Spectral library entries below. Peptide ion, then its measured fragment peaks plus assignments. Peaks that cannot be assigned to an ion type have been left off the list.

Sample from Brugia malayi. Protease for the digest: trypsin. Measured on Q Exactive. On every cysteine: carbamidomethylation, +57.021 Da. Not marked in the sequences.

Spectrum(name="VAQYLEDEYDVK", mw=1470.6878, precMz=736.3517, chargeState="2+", mz_array=np.array([101.0711, 102.0552, 129.1021, 130.0861, 136.0755, 143.1176, 147.1125, 171.1125, 200.1025, 217.0815, 227.0658, 243.1336, 245.0762, 246.1806, 249.1590, 264.1338, 277.1540, 279.0968, 292.1286, 299.1706, 358.1598, 361.2074, 363.1656, 374.1178, 408.1384, 462.2334, 524.2706, 642.2919, 651.2963, 653.3128, 768.3390, 897.3812, 1010.4670, 1173.5300, 1284.5610, 1301.5880]), intensity_array=np.array([999, 148, 251, 270, 725, 459, 454, 459, 358, 111, 122, 135, 342, 447, 195, 190, 142, 119, 128, 567, 104, 191, 126, 103, 105, 132, 210, 372, 187, 159, 321, 671, 609, 710, 107, 114]), ion=["immonium Q", "immonium E", "y1-H2O", "y1-NH3", "immonium Y", "a2", "y1", "b2", "int AQ", "int ED-CO", "int ED-H2O", "int LE", "int ED", "y2", "int YL-CO", "int QY-CO", "int YL", "int YD", "int QY", "b3", "int LED", "y3", "int AQY", "int EDE", "int DEY", "b4", "y4", "y10-H2O^2", "y10^2", "y5", "y6", "y7", "y8", "y9", "y10-NH3", "y10"])
Estimated confidence: near certain, 99%

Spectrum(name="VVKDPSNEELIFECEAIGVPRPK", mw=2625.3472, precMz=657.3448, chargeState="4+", mz_array=np.array([102.0550, 120.0805, 129.1019, 133.0426, 171.1485, 199.1433, 244.1643, 254.1598, 272.0686, 277.1166, 290.0792, 361.1163, 435.2193, 442.2637, 480.2909, 497.3170, 499.7411, 556.2825, 628.3241, 653.4056, 701.8578, 758.3997, 766.4902, 810.0750, 814.9413, 815.4427, 837.5272, 879.4626, 966.5682, 998.4747, 1111.5570, 1126.5990]), intensity_array=np.array([486, 866, 589, 208, 717, 371, 185, 222, 155, 184, 252, 213, 142, 196, 158, 906, 200, 132, 223, 999, 718, 544, 329, 201, 352, 383, 320, 179, 190, 293, 190, 173]), ion=["immonium E", "immonium F", "y1-H2O", "immonium C(cam)", "a2", "b2", "y2", "int PR", "int EC-H2O", "int FE", "int EC", "int CEA", "b8^2", "b4", "y4-NH3", "y4", "b9^2", "b10^2", "y11^2", "y6", "y12^2", "y13^2", "y7", "y21^3", "y14^2", "y14^2+i", "y8", "y15^2", "y9", "b9", "b10", "y10"])
Estimated confidence: near certain, 99%

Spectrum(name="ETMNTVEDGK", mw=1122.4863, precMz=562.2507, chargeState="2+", mz_array=np.array([102.0558, 104.0537, 129.1030, 130.0870, 147.1137, 173.1292, 186.1243, 198.0876, 201.1245, 203.1033, 204.1351, 213.0879, 216.0989, 231.0986, 246.0915, 319.1626, 344.1283, 372.6824, 430.1960, 438.6931, 448.2055, 547.2752, 559.2205, 648.3244, 745.3408, 762.3663, 893.4058]), intensity_array=np.array([262, 999, 579, 277, 261, 196, 141, 143, 129, 334, 904, 575, 181, 221, 181, 560, 169, 96, 377, 115, 639, 411, 133, 497, 195, 411, 424]), ion=["a1", "immonium M", "y1-H2O", "y1-NH3", "y1", "int TV-CO", "y2-H2O", "int NT-H2O", "int TV", "a2", "y2", "b2-H2O", "int NT", "b2", "int MN", "y3", "b3-H2O", "y7-H2O^2", "y4-H2O", "y8-NH3^2", "y4", "y5", "b5-H2O", "y6", "y7-NH3", "y7", "y8"])
Estimated confidence: near certain, 99%

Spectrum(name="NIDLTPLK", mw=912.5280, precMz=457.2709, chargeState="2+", mz_array=np.array([129.1019, 130.0859, 147.1123, 200.1387, 228.1336, 260.1958, 357.2482, 571.3797, 686.4052]), intensity_array=np.array([475, 555, 957, 999, 180, 128, 524, 80, 618]), ion=["y1-H2O", "y1-NH3", "y1", "a2", "b2", "y2", "y3", "y5", "y6"])
Estimated confidence: near certain, 99%

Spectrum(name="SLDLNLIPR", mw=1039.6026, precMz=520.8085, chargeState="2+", mz_array=np.array([173.1278, 175.1181, 183.1120, 201.1225, 255.1440, 272.1704, 316.1488, 343.1601, 385.2537, 456.2429, 498.3373, 612.3799, 725.4637, 840.4896]), intensity_array=np.array([999, 134, 55, 464, 138, 317, 245, 104, 140, 59, 161, 307, 181, 506]), ion=["a2", "y1", "b2-H2O", "b2", "y2-NH3", "y2", "b3", "int DLN", "y3", "int LDLN", "y4", "y5", "y6", "y7"])
Estimated confidence: near certain, 99%